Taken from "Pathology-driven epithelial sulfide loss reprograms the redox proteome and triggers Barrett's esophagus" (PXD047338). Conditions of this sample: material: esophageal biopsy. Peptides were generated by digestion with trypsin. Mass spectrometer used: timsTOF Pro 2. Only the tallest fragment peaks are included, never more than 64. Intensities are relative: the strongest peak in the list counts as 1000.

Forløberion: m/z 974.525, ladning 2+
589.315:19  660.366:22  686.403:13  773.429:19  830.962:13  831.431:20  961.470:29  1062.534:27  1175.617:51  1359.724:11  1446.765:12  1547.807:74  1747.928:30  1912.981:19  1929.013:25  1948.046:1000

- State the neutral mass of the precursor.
  1947.035 Da, found by subtracting 1.00728 from the m/z and multiplying the difference by 2.

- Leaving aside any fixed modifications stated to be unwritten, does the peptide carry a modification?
  Nope.

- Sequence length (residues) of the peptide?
  Residue count: 18.

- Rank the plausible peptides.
  SISITSALLTEKDAELEK, 0.99

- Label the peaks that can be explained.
  precursor 1948.046, y14 1547.807, y10 1175.617, y16 1747.928, y8 961.470, y9 1062.534, b7 660.366, b8 773.429, b6 589.315, y15(2+) 830.962, y13 1446.765, b13 1359.724